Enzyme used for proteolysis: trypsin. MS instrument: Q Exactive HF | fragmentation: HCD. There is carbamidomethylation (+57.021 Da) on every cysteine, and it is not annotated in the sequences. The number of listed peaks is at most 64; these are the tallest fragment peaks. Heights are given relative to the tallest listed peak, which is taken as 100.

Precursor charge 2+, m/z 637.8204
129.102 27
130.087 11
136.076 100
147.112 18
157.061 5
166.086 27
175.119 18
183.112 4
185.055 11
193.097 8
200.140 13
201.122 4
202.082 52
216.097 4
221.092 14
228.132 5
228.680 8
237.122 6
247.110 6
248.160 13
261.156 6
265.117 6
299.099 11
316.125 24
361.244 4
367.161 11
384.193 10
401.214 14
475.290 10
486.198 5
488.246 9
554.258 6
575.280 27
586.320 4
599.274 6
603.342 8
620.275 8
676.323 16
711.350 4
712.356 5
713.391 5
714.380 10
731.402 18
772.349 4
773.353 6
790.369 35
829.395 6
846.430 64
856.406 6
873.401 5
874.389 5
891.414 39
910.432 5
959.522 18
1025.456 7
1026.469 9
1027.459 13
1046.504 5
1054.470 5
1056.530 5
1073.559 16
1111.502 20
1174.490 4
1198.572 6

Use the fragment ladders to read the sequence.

The precursor has m/z 637.8204 and charge 2+, which gives a neutral mass of 1273.626 Da.

y ions in order from the C-terminus, measured from water plus a proton (19.018):
y1 147.112: +128.094 = K
y2 248.160: +101.048 = T
y3 361.244: +113.084 = L/I
y4 475.290: +114.046 = N
y5 603.342: +128.052 = Q
y6 731.402: +128.060 = Q
y7 846.430: +115.028 = D
y8 959.522: +113.092 = L/I
y9 1073.559: +114.037 = N
Whole peptide (MH+) minus the last y ion: 201.07 = a gap (could be N + S, in either order)

b series, N-terminal end first, starting from the mass of a proton (1.007):
b2 202.082: +201.075 = a gap (could be N + S, in either order)
b3 316.125: +114.043 = N

Together the steps give <201.075>NLDQQNLTK, with each open stretch written as its mass. Leu and Ile weigh the same, so both are written L.

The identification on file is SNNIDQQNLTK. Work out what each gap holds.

SN weighs 201.075, for the gap of 201.075.
The peptide's calculated mass is 1273.626 Da.

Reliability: 99%
Assigned peaks: {"129.102": "y1-H2O", "130.087": "y1-NH3", "147.112": "y1", "185.055": "b2-NH3", "202.082": "b2", "248.160": "y2", "299.099": "b3-NH3", "316.125": "b3", "361.244": "y3", "475.290": "y4", "486.198": "int. DQQN", "586.320": "y5-NH3", "603.342": "y5", "713.391": "y6-H2O", "714.380": "y6-NH3", "731.402": "y6", "829.395": "y7-NH3", "846.430": "y7", "959.522": "y8", "1056.530": "y9-NH3", "1073.559": "y9", "1111.502": "b10-NH3"}